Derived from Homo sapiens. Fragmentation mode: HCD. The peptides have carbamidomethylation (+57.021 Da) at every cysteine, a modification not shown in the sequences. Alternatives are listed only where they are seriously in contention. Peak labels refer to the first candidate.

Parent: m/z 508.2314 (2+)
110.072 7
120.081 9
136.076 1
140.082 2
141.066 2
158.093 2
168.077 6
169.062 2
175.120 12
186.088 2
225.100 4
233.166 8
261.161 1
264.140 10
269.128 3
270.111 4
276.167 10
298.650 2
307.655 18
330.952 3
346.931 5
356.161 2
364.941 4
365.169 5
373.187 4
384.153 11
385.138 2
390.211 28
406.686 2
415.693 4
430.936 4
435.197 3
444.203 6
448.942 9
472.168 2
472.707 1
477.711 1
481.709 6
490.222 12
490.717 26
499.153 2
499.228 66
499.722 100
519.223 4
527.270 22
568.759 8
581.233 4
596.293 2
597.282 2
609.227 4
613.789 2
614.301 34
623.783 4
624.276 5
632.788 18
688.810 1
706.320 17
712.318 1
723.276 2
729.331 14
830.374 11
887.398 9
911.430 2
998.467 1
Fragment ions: imm(H) at 110.072; a2 at 158.093; b2-H2O at 168.077; b2-NH3 at 169.062; y1 at 175.120; b2 at 186.088; int. SH at 225.100; y4++ at 264.140; b3-H2O at 269.128; b3-NH3 at 270.111; y2 at 276.167; y5-H2O++ at 298.650; y5++ at 307.655; y6-H2O++ at 356.161; y6++ at 365.169; y3-NH3 at 373.187; b4-H2O at 384.153; b4-NH3 at 385.138; y3 at 390.211; y7-H2O++ at 406.686; y7++ at 415.693; y8-H2O++ at 435.197; y8++ at 444.203; b5-NH3 at 472.168; precursor-H2O++ at 499.228; precursor-NH3++ at 499.722; y4 at 527.270; y5-H2O at 596.293; y5-NH3 at 597.282; b6-NH3 at 609.227; y5 at 614.301; b7-NH3 at 723.276; y6 at 729.331; y7 at 830.374; y8 at 887.398
ID: QGTDSHNTR
Assignment confidence: 0.99
Mass error: +0.4 ppm
Explained intensity: 72%
Cleavages seen: 8 of 8
Organism: Homo sapiens
Residues whose order the peaks leave open: none